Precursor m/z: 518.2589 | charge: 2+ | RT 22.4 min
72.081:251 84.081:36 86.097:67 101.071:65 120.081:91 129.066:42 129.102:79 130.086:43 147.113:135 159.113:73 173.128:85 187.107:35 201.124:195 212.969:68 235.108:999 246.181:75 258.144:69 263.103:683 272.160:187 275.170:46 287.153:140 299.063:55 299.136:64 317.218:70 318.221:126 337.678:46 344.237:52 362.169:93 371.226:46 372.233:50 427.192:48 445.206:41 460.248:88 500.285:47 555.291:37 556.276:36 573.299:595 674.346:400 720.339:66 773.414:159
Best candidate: DFVTP[+15.9949]GQQK
Confidence: 0.90
Molecular formula: C45H70N12O16; Precursor mass error: -0.0 ppm; Taxon: Bos taurus; Order not shown by the fragments: D1-F2, G6-Q7
Peak identities:
147.113: y1 +K
275.170: y2 +Q
460.248: y4 +GQ
573.299: y5 +P[+15.9949]
287.153: y5^2
674.346: y6 +T
337.678: y6^2
773.414: y7 +V
263.103: b2 +DF
362.169: b3 +V
129.102: y1-H2O
130.086: y1-NH3
258.144: y2-NH3
556.276: y5-NH3
445.206: b4-H2O
235.108: a2
173.128: int. VT-CO
201.124: int. VT
299.136: int. P[+15.9949]GQ
427.192: int. P[+15.9949]GQQ
72.081: Imm-V
84.081: Imm-K-NH3
101.071: Imm-Q
120.081: Imm-F

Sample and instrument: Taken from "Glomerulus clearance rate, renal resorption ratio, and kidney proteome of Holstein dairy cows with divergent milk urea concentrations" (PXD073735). The sample under study is from Bos taurus. Conditions of this sample: strain: German Holstein; material: kidney cortex and medulla; medium: total mixed ration, 15% crude protein. The peptides come from proteins digested with trypsin. Spectra were acquired on Q Exactive HF.